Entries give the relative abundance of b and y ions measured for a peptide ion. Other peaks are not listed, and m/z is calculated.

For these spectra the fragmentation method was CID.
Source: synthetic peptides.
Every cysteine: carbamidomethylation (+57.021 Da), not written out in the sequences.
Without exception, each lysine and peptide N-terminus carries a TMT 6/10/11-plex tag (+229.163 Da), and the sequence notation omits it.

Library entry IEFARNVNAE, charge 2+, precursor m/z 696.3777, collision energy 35
219.098	2	y2
333.140	2	y3
343.254	17	b1
423.755	12	b5(2+)
432.209	9	y4
472.297	45	b2
480.777	20	b6(2+)
530.311	14	b7(2+)
587.333	100	b8(2+)
619.365	24	b3
622.851	55	b9(2+)
690.402	4	b4
702.353	4	y6
773.390	11	y7
846.503	6	b5
920.458	40	y8
960.546	2	b6
1049.501	33	y9
1059.615	6	b7
1173.658	3	b8

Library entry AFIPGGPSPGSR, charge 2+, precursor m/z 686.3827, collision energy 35
301.207	12	b1
416.225	5	y4
448.276	49	b2
561.360	69	b3
600.310	3	y6
657.331	2	y7
658.413	2	b4
714.353	4	y8
715.434	4	b5
772.456	6	b6
811.406	100	y9
924.490	14	y10
956.540	13	b8
1071.558	15	y11
1197.646	3	b11

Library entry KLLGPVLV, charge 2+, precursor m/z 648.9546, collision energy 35
231.170	1	y2
427.292	2	y4
435.812	13	b4(2+)
484.313	14	y5
533.873	100	b6(2+)
587.428	5	b1
590.415	95	b7(2+)
597.397	1	y6
700.512	5	b2
813.596	11	b3
870.618	7	b4
1066.739	3	b6

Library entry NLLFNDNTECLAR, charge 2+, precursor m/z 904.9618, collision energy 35
344.213	29	b1
359.240	2	y3
457.297	39	b2
519.271	22	y4
570.381	48	b3
648.313	4	y5
717.450	29	b4
749.361	6	y6
831.493	16	b5
863.404	100	y7
946.520	78	b6
978.431	13	y8
1060.562	8	b7
1092.474	32	y9
1161.610	5	b8
1239.542	58	y10
1290.653	21	b9
1352.626	37	y11
1450.683	5	b10
1465.710	17	y12
1563.767	6	b11
1634.805	12	b12

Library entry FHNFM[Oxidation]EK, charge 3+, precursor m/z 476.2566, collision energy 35
257.652	11	b2(2+)
314.674	94	b3(2+)
326.681	17	y3(2+)
376.276	61	y1
377.239	19	b1
388.208	92	b4(2+)
400.215	22	y4(2+)
457.236	64	y5(2+)
461.726	94	b5(2+)
505.318	100	y2
514.298	69	b2
525.766	19	y6(2+)
628.340	32	b3
652.354	68	y3
775.409	8	b4
799.422	8	y4

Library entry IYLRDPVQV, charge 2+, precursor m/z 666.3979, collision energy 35
246.145	4	y2
343.254	38	b1
388.255	4	b4(2+)
442.266	12	y4
445.768	76	b5(2+)
494.295	3	b6(2+)
495.274	1	y8(2+)
506.318	7	b2
543.829	15	b7(2+)
557.293	2	y5
607.858	100	b8(2+)
619.402	9	b3
713.394	5	y6
775.503	4	b4
826.478	7	y7
890.530	35	b5
989.541	67	y8
1086.651	10	b7

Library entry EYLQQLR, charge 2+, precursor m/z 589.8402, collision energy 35
175.119	14	y1
272.664	2	y4(2+)
288.203	7	y2
359.213	50	b1
416.262	9	y3
522.276	65	b2
544.320	20	y4
635.360	93	b3
657.404	28	y5
763.419	78	b4
820.468	87	y6
891.477	100	b5
1004.561	60	b6

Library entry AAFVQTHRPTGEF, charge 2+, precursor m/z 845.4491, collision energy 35
301.207	15	b1
372.244	25	b2
492.777	5	b7(2+)
519.313	39	b3
550.251	32	y5
570.827	31	b8(2+)
586.296	2	y10(2+)
618.381	29	b4
619.354	9	b9(2+)
659.831	1	y11(2+)
669.878	5	b10(2+)
695.349	2	y12(2+)
698.388	18	b11(2+)
706.352	19	y6
746.440	33	b5
762.910	100	b12(2+)
847.488	6	b6
944.458	24	y8
984.546	14	b7
1072.517	24	y9
1140.648	20	b8
1171.585	29	y10
1318.654	23	y11
1389.691	25	y12

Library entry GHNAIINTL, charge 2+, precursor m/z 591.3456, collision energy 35
233.150	3	y2
305.169	23	b4(2+)
347.193	15	y3
361.711	32	b5(2+)
418.253	30	b6(2+)
424.251	5	b2
460.277	7	y4
475.274	47	b7(2+)
525.798	100	b8(2+)
538.294	4	b3
573.361	14	y5
609.331	14	b4
722.415	59	b5
758.441	1	y7
835.499	61	b6
949.542	5	b7